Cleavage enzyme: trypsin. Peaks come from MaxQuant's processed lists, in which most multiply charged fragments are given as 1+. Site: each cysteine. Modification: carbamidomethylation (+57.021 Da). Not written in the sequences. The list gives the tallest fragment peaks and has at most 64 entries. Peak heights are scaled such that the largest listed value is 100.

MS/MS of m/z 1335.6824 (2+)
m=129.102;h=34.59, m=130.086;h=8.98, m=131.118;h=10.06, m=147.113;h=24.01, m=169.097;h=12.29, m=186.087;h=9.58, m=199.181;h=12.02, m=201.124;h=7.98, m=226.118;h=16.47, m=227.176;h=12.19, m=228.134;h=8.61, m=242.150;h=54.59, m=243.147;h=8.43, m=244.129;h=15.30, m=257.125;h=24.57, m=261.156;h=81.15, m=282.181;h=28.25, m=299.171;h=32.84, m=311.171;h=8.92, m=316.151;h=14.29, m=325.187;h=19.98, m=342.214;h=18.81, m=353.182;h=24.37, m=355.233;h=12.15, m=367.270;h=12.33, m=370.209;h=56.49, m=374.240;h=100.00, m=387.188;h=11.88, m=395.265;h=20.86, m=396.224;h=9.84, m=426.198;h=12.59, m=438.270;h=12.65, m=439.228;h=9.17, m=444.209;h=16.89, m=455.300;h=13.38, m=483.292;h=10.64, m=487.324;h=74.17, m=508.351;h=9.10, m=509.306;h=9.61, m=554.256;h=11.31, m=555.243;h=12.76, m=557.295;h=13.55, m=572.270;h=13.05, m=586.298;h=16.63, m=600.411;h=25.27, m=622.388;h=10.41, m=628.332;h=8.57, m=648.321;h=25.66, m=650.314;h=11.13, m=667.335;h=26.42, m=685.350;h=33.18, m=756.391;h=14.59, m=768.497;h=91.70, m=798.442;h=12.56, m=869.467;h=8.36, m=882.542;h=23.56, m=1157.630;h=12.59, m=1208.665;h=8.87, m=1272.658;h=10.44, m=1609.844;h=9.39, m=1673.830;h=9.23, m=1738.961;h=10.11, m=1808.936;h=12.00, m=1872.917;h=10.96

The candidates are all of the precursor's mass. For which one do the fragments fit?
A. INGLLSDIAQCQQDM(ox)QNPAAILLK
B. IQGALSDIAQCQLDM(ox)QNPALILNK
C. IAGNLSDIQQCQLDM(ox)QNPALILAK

B, namely IQGALSDIAQCQLDM(ox)QNPALILNK. Matched b and y ions by option: 2 for A, 18 for B and 2 for C.

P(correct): 99%
Interpreted peaks: 129.102 y1-H2O; 130.086 y1-NH3; 147.113 y1; 169.097 internal-PA; 186.087 internal-QG; 199.181 internal-LI-CO; 201.124 internal-LS; 227.176 internal-LI; 228.134 internal-LN; 242.150 b2; 243.147 y2-H2O; 244.129 y2-NH3; 257.125 internal-QGA; 261.156 y2; 282.181 internal-PAL; 299.171 b3; 316.151 internal-LSD; 342.214 a4; 353.182 b4-NH3; 370.209 b4; 374.240 y3; 387.188 internal-ALSD; 395.265 internal-PALI; 396.224 internal-NPAL; 455.300 a5; 483.292 b5; 487.324 y4; 508.351 internal-PALIL; 600.411 y5; 622.388 internal-PALILN; 667.335 b7-H2O; 685.350 b7; 768.497 y7; 798.442 b8; 869.467 b9; 882.542 y8; 1157.630 y10; 1208.665 y11-CH4SO; 1272.658 y11; 1609.844 y14-CH4SO; 1673.830 y14; 1808.936 y16-CH4SO; 1872.917 y16